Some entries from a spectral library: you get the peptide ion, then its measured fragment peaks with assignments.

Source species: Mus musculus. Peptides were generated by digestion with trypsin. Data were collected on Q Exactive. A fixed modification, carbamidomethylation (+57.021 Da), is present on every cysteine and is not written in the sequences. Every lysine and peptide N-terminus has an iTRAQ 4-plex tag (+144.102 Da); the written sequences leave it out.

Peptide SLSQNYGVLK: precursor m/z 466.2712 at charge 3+
110.071 5
119.049 5
129.102 7
136.076 87 Y immonium
145.108 9 whole tag
175.119 11
226.082 4
232.141 14 b1
246.193 4
291.215 87 y1
301.199 3
317.230 5 a2
320.164 4
344.124 5
345.226 21 b2
379.185 7
402.295 4
403.297 4
404.267 5 a3
404.299 100 y2
414.247 26 b3-H2O
431.276 6
432.257 22 b3
449.285 11
503.368 14 y3
532.322 6 a4
542.306 19 b4-H2O
560.317 30 b4
560.389 42 y4
629.337 4
646.365 8 a5
657.334 6 b5-NH3
674.360 49 b5
676.342 3
723.454 4 y5
789.426 4
837.423 4 b6
849.424 3
877.419 7 b7-NH3
894.445 7 b7
P(correct): 99%

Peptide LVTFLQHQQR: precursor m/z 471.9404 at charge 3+
101.071 17 Q immonium
110.071 61 H immonium
120.081 66 F immonium
136.076 13
145.108 27 whole tag
158.092 10 y1-NH3
175.119 47 y1
185.165 11
221.103 14
221.129 11
230.198 12 a1
248.114 9
249.098 23
258.193 40 b1
266.125 22 QH internal
284.651 23 y4++
291.215 23
303.177 26 y2
339.675 10
357.262 37 b2
377.156 12
396.199 15
413.225 12 y3-H2O
414.209 18 y3-NH3
414.284 19
431.236 66 y3
440.299 100 b3-H2O
458.310 63 b3
551.269 16 y4-NH3
559.373 12
561.354 10
568.295 96 y4
577.384 23 a4
587.368 44 b4-H2O
605.379 37 b4
679.328 46 y5-NH3
696.354 48 y5
718.463 13 b5
809.438 18 y6
1057.554 11 y8
P(correct): 99%